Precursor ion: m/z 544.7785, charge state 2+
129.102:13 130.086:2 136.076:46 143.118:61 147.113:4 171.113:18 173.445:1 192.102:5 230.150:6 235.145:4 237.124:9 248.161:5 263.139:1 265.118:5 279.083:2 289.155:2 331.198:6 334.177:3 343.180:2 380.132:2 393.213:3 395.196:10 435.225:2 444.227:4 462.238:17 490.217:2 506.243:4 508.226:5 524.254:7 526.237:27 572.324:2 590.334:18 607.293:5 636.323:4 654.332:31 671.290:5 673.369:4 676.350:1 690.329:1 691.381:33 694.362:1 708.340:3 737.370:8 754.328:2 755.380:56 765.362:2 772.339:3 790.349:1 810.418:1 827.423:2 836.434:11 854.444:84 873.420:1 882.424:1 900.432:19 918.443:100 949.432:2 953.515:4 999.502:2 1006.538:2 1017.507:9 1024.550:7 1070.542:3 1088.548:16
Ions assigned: 918.443 y7, 854.444 y7-CH4SO, 143.118 a2, 755.380 y6, 136.076 immonium Y, 691.381 y6-CH4SO, 654.332 y5, 526.237 y4, 900.432 y7-H2O, 590.334 y5-CH4SO, 171.113 b2, 462.238 y4-CH4SO, 1088.548 parent, 129.102 y1-H2O, 395.196 y3, 1017.507 y8, 237.124 int(YT-CO), 737.370 y6-H2O, 524.254 int(YTKM), 230.150 y2-H2O, 331.198 y3-CH4SO, 265.118 int(YT), 248.161 y2, 508.226 y4-H2O, 235.145 int(VY-CO), 953.515 y8-CH4SO, 636.323 y5-H2O, 147.113 y1, 334.177 b3, 393.213 int(YTK), 999.502 y8-H2O, 130.086 y1-NH3, 435.225 b4, 380.132 int(MM(+15.99)T), 279.083 int(MM(+15.99)), 694.362 b6, 263.139 int(VY), 676.350 b6-H2O
Best hit: AVYTKMM(+15.99)TK
P(correct): 99%
Runners-up: nothing close
Modified residues: oxidation on M7; Formula: C47H81N11O14S2; Calculated mass: 1087.5406 Da; Mass error: +1.7 ppm; Backbone bonds with an ion: 8 of 8; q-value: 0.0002; Source protein: Glucose-6-phosphate 1-dehydrogenase (G6PD, P11413); Organism: Homo sapiens

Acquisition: Sample origin: Homo sapiens. Was there a digestion step? No, the peptides were measured without protease treatment. What were the spectra measured on? Orbitrap Fusion.